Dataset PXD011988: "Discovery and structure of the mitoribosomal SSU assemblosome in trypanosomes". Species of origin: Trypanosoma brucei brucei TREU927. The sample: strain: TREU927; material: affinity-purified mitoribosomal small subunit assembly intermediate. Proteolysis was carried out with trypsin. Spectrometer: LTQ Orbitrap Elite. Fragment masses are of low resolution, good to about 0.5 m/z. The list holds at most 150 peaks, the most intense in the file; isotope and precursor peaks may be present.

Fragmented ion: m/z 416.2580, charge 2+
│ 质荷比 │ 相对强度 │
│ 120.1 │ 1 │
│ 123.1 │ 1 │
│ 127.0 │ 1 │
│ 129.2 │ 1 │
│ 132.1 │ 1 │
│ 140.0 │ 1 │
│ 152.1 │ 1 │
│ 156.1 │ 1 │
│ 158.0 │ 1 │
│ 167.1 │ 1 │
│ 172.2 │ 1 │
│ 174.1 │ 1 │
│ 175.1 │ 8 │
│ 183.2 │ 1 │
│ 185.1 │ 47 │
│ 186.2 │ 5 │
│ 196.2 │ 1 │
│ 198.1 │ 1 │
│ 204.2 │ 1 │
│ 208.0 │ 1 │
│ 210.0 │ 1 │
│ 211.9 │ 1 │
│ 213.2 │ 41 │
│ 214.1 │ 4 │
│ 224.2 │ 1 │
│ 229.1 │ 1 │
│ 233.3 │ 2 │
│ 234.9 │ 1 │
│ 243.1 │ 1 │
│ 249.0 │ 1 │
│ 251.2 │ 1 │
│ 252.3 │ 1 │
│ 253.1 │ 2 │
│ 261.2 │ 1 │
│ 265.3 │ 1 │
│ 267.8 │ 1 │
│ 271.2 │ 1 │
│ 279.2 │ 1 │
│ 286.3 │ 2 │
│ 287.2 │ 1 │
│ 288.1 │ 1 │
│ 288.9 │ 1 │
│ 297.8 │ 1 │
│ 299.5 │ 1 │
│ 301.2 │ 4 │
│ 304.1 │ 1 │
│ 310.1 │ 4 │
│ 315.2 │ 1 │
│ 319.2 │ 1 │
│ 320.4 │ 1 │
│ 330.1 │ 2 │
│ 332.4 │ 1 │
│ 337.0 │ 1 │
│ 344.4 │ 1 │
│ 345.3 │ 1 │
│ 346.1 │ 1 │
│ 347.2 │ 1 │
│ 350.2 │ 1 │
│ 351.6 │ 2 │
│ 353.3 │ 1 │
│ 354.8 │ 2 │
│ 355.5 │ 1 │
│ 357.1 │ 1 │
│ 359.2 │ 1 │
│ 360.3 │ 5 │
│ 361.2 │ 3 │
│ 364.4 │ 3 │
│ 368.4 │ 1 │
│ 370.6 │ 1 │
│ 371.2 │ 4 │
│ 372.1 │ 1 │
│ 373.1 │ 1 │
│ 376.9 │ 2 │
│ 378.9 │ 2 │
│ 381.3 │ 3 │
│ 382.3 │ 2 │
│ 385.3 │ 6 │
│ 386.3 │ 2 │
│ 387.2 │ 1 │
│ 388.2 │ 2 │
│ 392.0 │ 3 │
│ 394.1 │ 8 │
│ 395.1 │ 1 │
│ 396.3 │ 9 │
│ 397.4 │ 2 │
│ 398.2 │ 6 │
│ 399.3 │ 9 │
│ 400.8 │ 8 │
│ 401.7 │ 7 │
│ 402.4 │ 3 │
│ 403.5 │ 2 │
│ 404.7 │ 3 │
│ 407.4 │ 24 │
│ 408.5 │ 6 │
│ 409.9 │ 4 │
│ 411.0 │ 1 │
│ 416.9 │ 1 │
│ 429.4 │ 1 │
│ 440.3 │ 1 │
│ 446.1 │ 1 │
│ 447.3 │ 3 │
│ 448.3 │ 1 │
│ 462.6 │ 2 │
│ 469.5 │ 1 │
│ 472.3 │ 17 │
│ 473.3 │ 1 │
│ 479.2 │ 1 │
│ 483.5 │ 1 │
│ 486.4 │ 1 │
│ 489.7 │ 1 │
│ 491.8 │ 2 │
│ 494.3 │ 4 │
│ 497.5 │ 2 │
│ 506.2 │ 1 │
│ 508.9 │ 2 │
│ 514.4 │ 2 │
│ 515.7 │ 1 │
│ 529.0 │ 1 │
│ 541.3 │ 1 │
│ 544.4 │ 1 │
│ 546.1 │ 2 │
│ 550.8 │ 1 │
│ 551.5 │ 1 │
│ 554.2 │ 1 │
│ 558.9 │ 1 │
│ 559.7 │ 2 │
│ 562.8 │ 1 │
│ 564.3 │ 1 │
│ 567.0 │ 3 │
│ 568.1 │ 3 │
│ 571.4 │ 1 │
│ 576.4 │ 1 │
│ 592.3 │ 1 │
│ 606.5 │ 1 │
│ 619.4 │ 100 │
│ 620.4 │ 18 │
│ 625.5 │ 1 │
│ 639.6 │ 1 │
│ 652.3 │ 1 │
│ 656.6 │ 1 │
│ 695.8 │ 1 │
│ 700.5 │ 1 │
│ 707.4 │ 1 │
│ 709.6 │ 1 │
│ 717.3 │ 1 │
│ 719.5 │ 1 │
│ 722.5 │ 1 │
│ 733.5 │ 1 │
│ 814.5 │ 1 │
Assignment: LVFSPLR
Confidence in the match: fair
Ions assigned: {"619.4": "y5", "185.1": "a2", "213.2": "b2", "407.4": "prec-H2O^2", "620.4": "y5 M+1", "472.3": "y4", "175.1": "y1", "385.3": "y3", "360.3": "b3", "447.3": "b4", "473.3": "y4 M+1", "448.3": "b4 M+1"}